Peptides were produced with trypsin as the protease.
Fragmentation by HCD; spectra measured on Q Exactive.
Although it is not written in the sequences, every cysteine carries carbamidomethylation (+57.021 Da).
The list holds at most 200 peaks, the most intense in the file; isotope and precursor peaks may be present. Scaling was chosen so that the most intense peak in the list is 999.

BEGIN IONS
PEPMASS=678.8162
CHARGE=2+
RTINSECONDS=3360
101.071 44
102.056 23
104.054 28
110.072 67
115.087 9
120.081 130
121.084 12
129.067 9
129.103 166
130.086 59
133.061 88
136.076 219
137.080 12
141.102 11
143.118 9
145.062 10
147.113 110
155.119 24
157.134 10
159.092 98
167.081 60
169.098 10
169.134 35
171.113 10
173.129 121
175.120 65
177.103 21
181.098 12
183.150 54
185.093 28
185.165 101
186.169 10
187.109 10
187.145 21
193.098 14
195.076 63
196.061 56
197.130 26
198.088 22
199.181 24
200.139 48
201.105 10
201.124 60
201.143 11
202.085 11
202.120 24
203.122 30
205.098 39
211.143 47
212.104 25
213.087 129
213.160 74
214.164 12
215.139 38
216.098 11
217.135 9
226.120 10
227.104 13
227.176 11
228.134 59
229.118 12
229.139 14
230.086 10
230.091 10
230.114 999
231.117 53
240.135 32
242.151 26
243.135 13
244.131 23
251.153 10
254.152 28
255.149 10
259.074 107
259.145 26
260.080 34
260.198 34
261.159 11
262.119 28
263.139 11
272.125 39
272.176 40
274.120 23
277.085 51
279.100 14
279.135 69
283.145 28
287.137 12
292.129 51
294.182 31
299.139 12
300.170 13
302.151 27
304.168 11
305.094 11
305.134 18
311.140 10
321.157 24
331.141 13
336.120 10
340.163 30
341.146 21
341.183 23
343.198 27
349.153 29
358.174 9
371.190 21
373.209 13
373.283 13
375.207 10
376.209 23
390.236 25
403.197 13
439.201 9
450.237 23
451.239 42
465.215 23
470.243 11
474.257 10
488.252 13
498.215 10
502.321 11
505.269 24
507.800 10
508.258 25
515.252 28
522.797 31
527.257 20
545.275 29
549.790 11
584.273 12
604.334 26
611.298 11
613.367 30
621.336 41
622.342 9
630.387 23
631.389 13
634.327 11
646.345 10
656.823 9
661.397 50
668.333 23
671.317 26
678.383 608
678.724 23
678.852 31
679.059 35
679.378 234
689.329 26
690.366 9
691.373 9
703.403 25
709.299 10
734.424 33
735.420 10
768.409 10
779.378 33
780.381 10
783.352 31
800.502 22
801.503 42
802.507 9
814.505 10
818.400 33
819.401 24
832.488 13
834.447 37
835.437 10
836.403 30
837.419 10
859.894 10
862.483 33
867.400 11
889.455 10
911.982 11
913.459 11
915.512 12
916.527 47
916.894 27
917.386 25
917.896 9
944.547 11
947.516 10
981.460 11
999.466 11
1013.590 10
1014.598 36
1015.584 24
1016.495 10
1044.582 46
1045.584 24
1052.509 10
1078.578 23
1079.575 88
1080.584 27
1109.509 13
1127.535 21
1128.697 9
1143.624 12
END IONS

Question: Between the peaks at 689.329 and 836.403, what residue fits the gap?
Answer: Taking the difference yields 147.074, in agreement with phenylalanine (F), residue mass 147.068.

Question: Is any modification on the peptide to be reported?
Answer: Nope.

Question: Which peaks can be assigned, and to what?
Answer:
- y2, 230.114
- immonium Y, 136.076
- immonium F, 120.081
- y2-17, 213.087
- y1, 133.061
- y2 M+1, 231.117
- internal GSF, 292.129
- immonium Q, 101.071
- b2, 205.098
- b9-18, 818.400
- y3-18, 340.163
- b9, 836.403
- b6, 545.275
- b4, 349.153
- b3, 262.119
- internal PVG, 254.152
- b8, 689.329
- b8-18, 671.317
- y2-18, 212.104
- a4, 321.157
- b9-18 M+1, 819.401
- internal GSF-18, 274.120
- internal GSPV, 341.183
- internal VGS, 244.131
- b11, 1127.535
- y3-17, 341.146
- a2, 177.103
- b6-18, 527.257
- internal PVGSF, 488.252
- b4-18, 331.141
- b11-18, 1109.509
- internal GGSP, 299.139
- immonium F M+1, 121.084
- immonium Y M+1, 137.080
- internal GGS, 202.085
- b10-18, 981.460
- b10, 999.466
- internal VGS-18, 226.120
- internal FYQ, 439.201
- y3, 358.174

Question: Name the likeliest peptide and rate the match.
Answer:
#1 FGGSPVGSFYQPN [0.99]

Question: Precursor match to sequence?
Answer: Theoretical m/z 678.8146; mass error +2.4 ppm.

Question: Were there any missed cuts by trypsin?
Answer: Zero missed sites.